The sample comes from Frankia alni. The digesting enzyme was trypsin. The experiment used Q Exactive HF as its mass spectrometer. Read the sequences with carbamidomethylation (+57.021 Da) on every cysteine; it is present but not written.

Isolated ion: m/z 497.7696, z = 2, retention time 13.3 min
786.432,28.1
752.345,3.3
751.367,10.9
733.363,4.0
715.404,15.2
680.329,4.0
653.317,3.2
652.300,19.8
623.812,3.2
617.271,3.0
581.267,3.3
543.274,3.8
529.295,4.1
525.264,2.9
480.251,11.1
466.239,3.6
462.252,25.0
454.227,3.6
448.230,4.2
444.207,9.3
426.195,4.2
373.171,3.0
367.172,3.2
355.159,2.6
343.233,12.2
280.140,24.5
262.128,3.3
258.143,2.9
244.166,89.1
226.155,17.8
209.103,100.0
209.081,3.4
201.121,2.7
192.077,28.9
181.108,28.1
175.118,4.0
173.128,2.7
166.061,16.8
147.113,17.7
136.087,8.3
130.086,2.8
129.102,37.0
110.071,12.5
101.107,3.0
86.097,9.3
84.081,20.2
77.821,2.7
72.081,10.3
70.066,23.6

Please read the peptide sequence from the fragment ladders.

A neutral mass of 993.525 Da follows from the precursor at m/z 497.7696 with charge 2+.

y series read C-terminus first; origin at water plus a proton (19.018):
y1 147.113: +128.095 = K
y2 244.166: +97.053 = P
y3 343.233: +99.067 = V
y? 529.295: +186.062 = a mass that would fit W, or A + D, or E + G
y? 715.404: +186.109 = a mass that would fit S + V
y? 786.432: +71.028 = A
Remainder from the last y ion to MH+: 208.10 = a mass that would fit A + H

b fragments, read from the N-terminus, starting with one proton (1.007):
b2 209.103: +208.096 = a mass that would fit A + H
b3 280.140: +71.037 = A
b4 367.172: +87.032 = S
b5 466.239: +99.067 = V
b? 652.300: +186.061 = a mass that would fit W, or A + D, or E + G
b? 751.367: +99.067 = V
Spacing between the final b ion and MH+ minus water: 225.15 = a mass that would fit K + P

Result: [gap 208.096]ASV[gap 186.061]VPK, incomplete where a mass is shown.

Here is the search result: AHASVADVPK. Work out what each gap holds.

The gap of 208.096 is AH, calculated 208.096.
The gap of 186.061 is AD, calculated 186.064.
The whole peptide comes to 993.524 Da, against 993.525 measured.

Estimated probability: 99%
Marked peaks: 209.10 b2, 244.17 y2, 129.10 y1-H2O, 786.43 y8, 181.11 a2, 462.25 y9 2+, 280.14 b3, 70.07 immonium P, 84.08 immonium K-NH3, 652.30 b7, 226.16 y2-H2O, 147.11 y1, 715.40 y7, 110.07 immonium H, 343.23 y3, 751.37 b8, 72.08 immonium V, 448.23 b5-H2O, 529.30 y5, 733.36 b8-H2O, 466.24 b5, 262.13 b3-H2O, 367.17 b4, 101.11 immonium K, 373.17 SVAD internal, 258.14 ASV internal, 130.09 y1-NH3